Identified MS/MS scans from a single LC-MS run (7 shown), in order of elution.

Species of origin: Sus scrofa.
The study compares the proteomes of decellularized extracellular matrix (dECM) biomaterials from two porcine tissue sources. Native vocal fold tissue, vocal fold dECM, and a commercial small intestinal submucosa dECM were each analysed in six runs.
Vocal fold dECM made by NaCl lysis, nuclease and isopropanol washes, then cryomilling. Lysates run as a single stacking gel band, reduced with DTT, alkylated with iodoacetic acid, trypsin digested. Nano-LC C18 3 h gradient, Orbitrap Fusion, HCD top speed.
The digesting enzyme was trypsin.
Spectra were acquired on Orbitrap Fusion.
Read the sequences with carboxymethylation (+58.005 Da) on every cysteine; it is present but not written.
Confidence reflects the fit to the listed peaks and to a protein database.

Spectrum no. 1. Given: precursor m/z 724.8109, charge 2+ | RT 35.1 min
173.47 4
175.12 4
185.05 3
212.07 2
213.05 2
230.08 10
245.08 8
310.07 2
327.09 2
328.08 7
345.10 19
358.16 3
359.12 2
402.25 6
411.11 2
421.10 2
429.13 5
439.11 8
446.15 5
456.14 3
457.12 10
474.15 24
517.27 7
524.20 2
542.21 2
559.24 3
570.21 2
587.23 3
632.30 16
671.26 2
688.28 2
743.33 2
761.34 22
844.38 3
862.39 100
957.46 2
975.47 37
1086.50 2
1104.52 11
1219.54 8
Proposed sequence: DNDEITEDDNIR
Conf.: secure
Modified residues: none; Chemical formula: C56H89N17O28; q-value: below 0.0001; Observed mass: 1447.607 Da
Annotated peaks: 862.39 -> y7 | 975.47 -> y8 | 474.15 -> b4 | 761.34 -> y6 | 345.10 -> b3 | 632.30 -> y5 | 1104.52 -> y9 | 457.12 -> b4-NH3 | 230.08 -> b2 | 1219.54 -> y10 | 245.08 -> int. DE | 517.27 -> y4 | 328.08 -> b3-NH3 | 402.25 -> y3 | 446.15 -> a4 | 175.12 -> y1 | 358.16 -> int. DEI | 456.14 -> b4-H2O | 587.23 -> b5 | 844.38 -> y7-H2O | 559.24 -> a5 | 327.09 -> b3-H2O | 212.07 -> b2-H2O | 957.46 -> y8-H2O | 570.21 -> b5-NH3 | 213.05 -> b2-NH3 | 1086.50 -> y9-H2O | 743.33 -> y6-H2O | 688.28 -> b6 | 671.26 -> b6-NH3 | 359.12 -> int. NDE

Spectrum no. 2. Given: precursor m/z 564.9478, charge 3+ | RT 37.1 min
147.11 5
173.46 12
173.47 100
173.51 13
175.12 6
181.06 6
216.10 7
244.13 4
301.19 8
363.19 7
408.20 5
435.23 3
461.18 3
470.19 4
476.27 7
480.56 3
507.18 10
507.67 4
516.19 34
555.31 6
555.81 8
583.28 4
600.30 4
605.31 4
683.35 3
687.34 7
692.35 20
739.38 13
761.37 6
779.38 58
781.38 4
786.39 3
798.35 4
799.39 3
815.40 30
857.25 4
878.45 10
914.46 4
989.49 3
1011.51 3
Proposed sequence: SQDKLDQVSSEISEK
Conf.: secure
Modified residues: none; Chemical formula: C69H117N19O30; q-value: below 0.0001; Observed mass: 1691.822 Da
Annotated peaks: 779.38 -> y7 | 815.40 -> b7 | 692.35 -> y6 | 739.38 -> y13++ | 878.45 -> y8 | 363.19 -> y3 | 476.27 -> y4 | 216.10 -> b2 | 687.34 -> b6 | 761.37 -> y7-H2O | 147.11 -> y1 | 408.20 -> b7++ | 605.31 -> y5 | 914.46 -> b8 | 244.13 -> int. DK | 989.49 -> y9-NH3

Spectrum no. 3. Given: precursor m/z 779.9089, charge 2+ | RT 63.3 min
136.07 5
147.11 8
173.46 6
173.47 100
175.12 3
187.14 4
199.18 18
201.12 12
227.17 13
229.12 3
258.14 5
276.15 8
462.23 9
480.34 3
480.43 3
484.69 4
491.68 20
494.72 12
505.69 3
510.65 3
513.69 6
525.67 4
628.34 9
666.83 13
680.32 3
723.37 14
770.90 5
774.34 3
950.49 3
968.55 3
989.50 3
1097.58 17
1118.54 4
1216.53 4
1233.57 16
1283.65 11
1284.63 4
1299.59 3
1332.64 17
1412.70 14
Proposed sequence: ILVDEERLEWEK
Conf.: secure
Modified residues: none; Chemical formula: C70H111N17O23; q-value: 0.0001; Observed mass: 1557.803 Da
Annotated peaks: 199.18 -> a2 | 1332.64 -> y10 | 1097.58 -> b9 | 1233.57 -> y9 | 723.37 -> y11++ | 1412.70 -> b11 | 227.17 -> b2 | 666.83 -> y10++ | 1283.65 -> b10 | 462.23 -> y3 | 276.15 -> y2 | 147.11 -> y1 | 770.90 -> prec-H2O++ | 258.14 -> y2-H2O | 1118.54 -> y8 | 1216.53 -> y9-NH3 | 989.50 -> y7

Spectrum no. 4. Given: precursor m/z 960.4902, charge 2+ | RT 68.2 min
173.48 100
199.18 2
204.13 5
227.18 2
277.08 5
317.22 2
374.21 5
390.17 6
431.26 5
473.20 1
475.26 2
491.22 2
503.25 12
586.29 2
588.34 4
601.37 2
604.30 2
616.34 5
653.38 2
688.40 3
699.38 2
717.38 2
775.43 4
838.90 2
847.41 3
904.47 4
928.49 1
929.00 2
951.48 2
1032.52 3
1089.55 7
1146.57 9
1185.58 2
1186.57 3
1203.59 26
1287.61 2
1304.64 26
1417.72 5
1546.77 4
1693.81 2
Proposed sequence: LIM(ox)ELTGGGQESSGLNLGK
Conf.: secure
Modified residues: oxidation on M3; Chemical formula: C80H138N22O30S; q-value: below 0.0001; Observed mass: 1918.966 Da
Annotated peaks: 1203.59 -> y13 | 1304.64 -> y14 | 503.25 -> b4 | 1146.57 -> y12 | 1089.55 -> y11 | 390.17 -> int. IM(ox)E | 1417.72 -> y15 | 374.21 -> b3 | 277.08 -> int. M(ox)E | 431.26 -> y4 | 616.34 -> b5 | 204.13 -> y2 | 775.43 -> y8 | 588.34 -> a5 | 904.47 -> y9 | 1546.77 -> y16 | 847.41 -> y17++ | 688.40 -> y7 | 1032.52 -> y10 | 1186.57 -> y13-NH3 | 601.37 -> y6 | 317.22 -> y3 | 491.22 -> int. M(ox)ELT | 717.38 -> b6 | 1287.61 -> y14-NH3 | 699.38 -> b6-H2O | 1693.81 -> y17 | 929.00 -> prec-CH4SO++ isotope | 199.18 -> a2 | 475.26 -> a4 | 951.48 -> prec-H2O++ | 653.38 -> b6-CH4SO | 227.18 -> b2 | 1185.58 -> y13-H2O | 928.49 -> prec-CH4SO++

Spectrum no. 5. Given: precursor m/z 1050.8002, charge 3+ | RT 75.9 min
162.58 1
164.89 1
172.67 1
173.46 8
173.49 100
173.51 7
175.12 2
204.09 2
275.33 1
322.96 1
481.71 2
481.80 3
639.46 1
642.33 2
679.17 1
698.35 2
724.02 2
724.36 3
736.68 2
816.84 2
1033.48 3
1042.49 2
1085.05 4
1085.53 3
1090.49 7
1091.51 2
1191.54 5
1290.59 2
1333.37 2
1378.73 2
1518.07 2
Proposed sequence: AVCTNYKGEASDYATLDVTGGDYTTYASR
Conf.: probable
Modified residues: only the fixed ones; Chemical formula: C134H200N34O52S; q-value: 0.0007; Observed mass: 3149.379 Da
Annotated peaks: 1090.49 -> y10 | 1191.54 -> y11 | 1033.48 -> y9 | 816.84 -> b15++ | 698.35 -> y6 | 1290.59 -> y12 | 175.12 -> y1

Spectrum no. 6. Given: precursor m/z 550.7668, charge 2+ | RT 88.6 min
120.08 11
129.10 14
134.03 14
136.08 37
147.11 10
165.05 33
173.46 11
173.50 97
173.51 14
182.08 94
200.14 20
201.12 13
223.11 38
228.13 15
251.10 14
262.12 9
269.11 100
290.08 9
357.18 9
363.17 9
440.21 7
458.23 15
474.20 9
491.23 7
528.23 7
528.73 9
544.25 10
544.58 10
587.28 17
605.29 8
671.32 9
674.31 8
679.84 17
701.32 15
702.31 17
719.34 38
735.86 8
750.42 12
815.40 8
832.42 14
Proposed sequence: LDQTFNISY
Conf.: secure
Modified residues: none; Chemical formula: C50H73N11O17; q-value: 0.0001; Observed mass: 1099.519 Da
Annotated peaks: 269.11 -> y2 | 182.08 -> y1 | 719.34 -> b6 | 136.08 -> imm. Y | 200.14 -> int. NI-CO | 702.31 -> b6-NH3 | 587.28 -> b5-H2O | 701.32 -> b6-H2O | 458.23 -> b4 | 228.13 -> int. NI | 251.10 -> y2-H2O | 832.42 -> b7 | 201.12 -> a2 | 120.08 -> imm. F | 262.12 -> int. FN | 363.17 -> int. TFN | 357.18 -> b3 | 815.40 -> b7-NH3 | 605.29 -> b5 | 440.21 -> b4-H2O

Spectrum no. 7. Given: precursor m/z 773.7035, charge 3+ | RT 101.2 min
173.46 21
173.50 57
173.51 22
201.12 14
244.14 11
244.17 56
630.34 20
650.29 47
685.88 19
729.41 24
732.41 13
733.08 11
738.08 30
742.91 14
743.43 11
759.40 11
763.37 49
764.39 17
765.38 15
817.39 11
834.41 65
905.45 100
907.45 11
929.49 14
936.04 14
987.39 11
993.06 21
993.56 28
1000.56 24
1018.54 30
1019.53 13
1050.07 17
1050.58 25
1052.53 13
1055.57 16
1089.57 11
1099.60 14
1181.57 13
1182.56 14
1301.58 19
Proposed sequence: DKAPGQLECETAIAALNSCLR
Conf.: probable
Modified residues: only the fixed ones; Chemical formula: C95H159N27O36S2; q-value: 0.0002; Observed mass: 2318.089 Da
Annotated peaks: 905.45 -> y8 | 834.41 -> y7 | 763.37 -> y6 | 650.29 -> y5 | 1018.54 -> y9 | 1301.58 -> b12 | 817.39 -> y7-NH3 | 1089.57 -> y10